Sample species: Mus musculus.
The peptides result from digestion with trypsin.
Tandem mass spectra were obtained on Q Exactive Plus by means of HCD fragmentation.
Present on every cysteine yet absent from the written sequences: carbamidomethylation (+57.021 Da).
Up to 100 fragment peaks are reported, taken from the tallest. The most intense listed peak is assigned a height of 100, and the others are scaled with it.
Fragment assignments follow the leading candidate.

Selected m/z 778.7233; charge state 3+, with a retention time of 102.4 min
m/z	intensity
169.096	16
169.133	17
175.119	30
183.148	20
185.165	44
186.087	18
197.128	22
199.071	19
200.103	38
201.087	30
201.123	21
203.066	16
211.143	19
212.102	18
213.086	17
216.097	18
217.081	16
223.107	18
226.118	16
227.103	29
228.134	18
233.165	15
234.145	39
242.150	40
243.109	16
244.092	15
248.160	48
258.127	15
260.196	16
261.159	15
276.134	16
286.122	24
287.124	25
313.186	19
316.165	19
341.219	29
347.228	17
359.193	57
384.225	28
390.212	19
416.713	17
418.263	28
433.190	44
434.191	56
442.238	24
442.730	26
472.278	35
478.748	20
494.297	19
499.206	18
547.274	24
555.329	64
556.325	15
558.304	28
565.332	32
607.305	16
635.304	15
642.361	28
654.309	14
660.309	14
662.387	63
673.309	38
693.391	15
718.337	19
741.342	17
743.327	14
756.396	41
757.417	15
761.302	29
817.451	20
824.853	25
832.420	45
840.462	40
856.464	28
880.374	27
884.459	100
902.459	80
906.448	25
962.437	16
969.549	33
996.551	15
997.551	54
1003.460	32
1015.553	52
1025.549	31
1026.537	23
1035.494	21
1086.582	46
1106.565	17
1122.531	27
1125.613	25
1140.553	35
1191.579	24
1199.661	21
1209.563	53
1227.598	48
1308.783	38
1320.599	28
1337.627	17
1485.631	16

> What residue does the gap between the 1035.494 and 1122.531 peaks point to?
The distance between the peaks is 87.037, which fits the residue mass of serine (S), 87.032.

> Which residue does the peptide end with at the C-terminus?
K (lysine).

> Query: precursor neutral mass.
Subtract 1.00728 from the m/z and multiply the result by 3: 2333.148 Da.

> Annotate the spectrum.
234.145	y2
316.165	internal PAF
347.228	y3
442.238	b4
442.730	b8 2+
494.297	y4
555.329	b5
565.332	y5
642.361	b6
660.309	y12-H2O 2+
662.387	y6
756.396	b7
856.464	a8
884.459	b8
906.448	y8
969.549	a9
997.551	b9
1035.494	y9
1122.531	y10
1125.613	b10
1209.563	y11
1320.599	y12-NH3
1337.627	y12

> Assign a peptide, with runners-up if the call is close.
RN[Deamidated]GLLSNQLQSSEDEPAFISK [high]